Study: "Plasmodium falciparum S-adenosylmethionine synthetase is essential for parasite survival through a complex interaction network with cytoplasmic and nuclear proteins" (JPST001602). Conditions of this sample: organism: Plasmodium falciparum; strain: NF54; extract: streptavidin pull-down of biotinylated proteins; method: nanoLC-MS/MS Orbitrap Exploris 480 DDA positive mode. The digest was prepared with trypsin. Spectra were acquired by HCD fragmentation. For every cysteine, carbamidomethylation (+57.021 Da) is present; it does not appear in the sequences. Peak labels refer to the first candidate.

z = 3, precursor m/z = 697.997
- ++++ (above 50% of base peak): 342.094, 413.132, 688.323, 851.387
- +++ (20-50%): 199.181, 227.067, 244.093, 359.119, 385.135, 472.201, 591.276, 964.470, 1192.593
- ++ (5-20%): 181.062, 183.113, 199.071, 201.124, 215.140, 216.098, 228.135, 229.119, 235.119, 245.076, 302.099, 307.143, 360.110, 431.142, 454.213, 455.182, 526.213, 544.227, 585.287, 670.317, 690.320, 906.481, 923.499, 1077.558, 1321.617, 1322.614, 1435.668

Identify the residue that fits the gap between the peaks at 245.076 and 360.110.
Subtraction gives 115.034, which matches the residue mass of aspartate (D) (115.027).

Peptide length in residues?
A total of 17 residues.

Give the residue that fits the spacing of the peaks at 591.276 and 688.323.
Observed 97.047, residue mass 97.053, matched to proline (P).

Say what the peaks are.
307.143 (y2 +CK), 454.213 (y3 +F), 591.276 (y4 +H), 688.323 (y5 +P), 851.387 (y6 +Y), 964.470 (y7 +I), 1077.558 (y8 +I), 1192.593 (y9 +D), 1321.617 (y10 +E), 1435.668 (y11 +N), 245.076 (b2 +ED), 360.110 (b3 +D), 431.142 (b4 +A), 544.227 (b5 +L), 227.067 (b2-H2O), 342.094 (b3-H2O), 413.132 (b4-H2O), 526.213 (b5-H2O), 201.124 (DI-CO internal), 216.098 (NE-CO internal), 228.135 (IN internal), 229.119 (DI internal), 235.119 (PH internal), 244.093 (NE internal), 302.099 (DDA internal), 359.119 (NED internal), 472.201 (INED internal), 1322.614 (y10 13C)

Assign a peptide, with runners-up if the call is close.
EDDALINEDIIYPHFCK
Estimated probability: 0.99

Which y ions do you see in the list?
y2, y3, y4, y5, y6, y7, y8, y9, y10 and y11.

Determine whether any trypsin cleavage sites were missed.
No missed sites.

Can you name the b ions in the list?
b2, b3, b4 and b5.

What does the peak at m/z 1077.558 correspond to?
Peak at m/z 1077.558, assigned y8: the last 8 residues (IIYPHFCK), charge 1+.